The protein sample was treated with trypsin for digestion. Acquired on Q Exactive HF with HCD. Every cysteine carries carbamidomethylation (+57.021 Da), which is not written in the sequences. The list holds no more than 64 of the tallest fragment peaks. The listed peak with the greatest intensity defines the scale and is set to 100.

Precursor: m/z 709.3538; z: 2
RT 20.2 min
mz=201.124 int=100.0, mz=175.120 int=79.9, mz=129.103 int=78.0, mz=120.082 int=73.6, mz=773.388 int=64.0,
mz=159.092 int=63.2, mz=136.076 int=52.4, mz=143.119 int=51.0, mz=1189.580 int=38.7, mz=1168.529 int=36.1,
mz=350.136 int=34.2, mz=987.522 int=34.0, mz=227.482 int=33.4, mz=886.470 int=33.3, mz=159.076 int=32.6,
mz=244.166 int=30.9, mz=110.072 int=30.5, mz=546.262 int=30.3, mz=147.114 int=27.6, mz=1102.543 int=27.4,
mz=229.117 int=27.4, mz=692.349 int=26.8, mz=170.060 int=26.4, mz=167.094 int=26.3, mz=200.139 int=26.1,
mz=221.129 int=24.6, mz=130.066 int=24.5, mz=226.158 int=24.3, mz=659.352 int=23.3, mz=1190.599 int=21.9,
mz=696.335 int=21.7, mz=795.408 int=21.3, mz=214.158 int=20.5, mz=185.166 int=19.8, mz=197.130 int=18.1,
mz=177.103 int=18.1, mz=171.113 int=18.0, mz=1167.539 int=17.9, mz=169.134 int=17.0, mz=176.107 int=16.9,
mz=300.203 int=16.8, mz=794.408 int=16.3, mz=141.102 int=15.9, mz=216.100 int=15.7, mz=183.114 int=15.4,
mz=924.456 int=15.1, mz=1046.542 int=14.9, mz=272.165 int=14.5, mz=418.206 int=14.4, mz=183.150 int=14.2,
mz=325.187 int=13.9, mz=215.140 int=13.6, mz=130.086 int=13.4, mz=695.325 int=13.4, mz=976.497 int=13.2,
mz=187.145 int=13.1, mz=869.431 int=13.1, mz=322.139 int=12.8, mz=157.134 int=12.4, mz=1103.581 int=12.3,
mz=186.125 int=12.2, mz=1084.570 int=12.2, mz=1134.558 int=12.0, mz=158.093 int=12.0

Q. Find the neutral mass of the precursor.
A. 1416.693 Da, which is the difference m/z − 1.00728 multiplied by 2.

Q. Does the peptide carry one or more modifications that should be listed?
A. No, there is none to report.

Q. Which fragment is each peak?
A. {"y(1) +R": 175.12, "y(3) +NE": 418.21, "y(4) +Q": 546.26, "y(5) +I": 659.35, "y(6) +N": 773.39, "y(7) +L": 886.47, "y(8) +T": 987.52, "y(9) +D": 1102.54, "y(10) +S": 1189.58, "b(2) +DL": 229.12, "y(1)-NH3": 158.09, "y(7)-NH3": 869.43, "a(2)": 201.12}

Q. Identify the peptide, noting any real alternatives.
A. DLSDTLNIQNER, 0.99

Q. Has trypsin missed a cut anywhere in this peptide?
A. No.

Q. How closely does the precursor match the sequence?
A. +6.0 ppm, based on a calculated m/z of 709.3495.